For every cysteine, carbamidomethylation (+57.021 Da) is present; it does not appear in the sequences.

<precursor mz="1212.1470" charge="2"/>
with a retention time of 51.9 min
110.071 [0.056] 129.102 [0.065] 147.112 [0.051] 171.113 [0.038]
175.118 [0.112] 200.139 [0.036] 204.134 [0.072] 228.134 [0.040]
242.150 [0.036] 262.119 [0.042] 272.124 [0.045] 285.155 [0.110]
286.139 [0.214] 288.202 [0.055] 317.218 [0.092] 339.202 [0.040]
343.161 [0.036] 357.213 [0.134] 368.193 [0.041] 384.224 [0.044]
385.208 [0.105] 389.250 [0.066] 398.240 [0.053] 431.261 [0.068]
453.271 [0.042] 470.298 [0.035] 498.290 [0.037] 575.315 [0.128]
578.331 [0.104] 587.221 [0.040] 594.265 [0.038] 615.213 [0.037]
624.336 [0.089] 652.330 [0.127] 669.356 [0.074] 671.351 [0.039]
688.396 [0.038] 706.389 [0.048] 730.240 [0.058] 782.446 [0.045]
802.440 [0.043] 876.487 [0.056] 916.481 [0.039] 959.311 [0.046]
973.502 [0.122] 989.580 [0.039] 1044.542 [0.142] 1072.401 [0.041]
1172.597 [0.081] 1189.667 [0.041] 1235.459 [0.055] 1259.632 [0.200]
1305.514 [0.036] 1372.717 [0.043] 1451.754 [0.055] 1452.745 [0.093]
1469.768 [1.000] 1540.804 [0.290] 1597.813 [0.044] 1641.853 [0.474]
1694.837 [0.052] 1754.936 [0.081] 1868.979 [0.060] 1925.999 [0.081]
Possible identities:
* LGDVLGNITAPLSQAGNNIGETIR | 0.99
Modifications: none
Molecular formula: C103H175N31O36
Error: -0.9 ppm
Matched intensity: 74%
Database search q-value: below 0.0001
Assigned peaks: 175.118 y1, 288.202 y2, 389.250 y3, 575.315 y5, 688.396 y6, 802.440 y7, 916.481 y8, 973.502 y9, 1044.542 y10, 1172.597 y11, 1259.632 y12, 1372.717 y13, 1469.768 y14, 1540.804 y15, 1641.853 y16, 1754.936 y17, 1868.979 y18, 1925.999 y19, 171.113 b2, 286.139 b3, 385.208 b4, 498.290 b5, 669.356 b7, 782.446 b8, 1451.754 y14-H2O, 1452.745 y14-NH3, 652.330 b7-NH3, 357.213 a4, 470.298 a5, 200.139 int(NI-CO), 228.134 int(NI), 272.124 int(GDV), 285.155 int(LGN), 384.224 int(VLGN), 398.240 int(LGNI)

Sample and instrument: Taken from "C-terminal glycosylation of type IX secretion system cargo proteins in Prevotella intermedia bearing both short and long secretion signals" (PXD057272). Sample origin: Prevotella intermedia ATCC 25611 = DSM 20706. Sample conditions: strain: ATCC 25611; medium: brain-heart infusion and tryptic soy broth with hemin, vitamin K and cysteine; time: 24 h growth. The sample was digested using trypsin. Run on Orbitrap Fusion Lumos.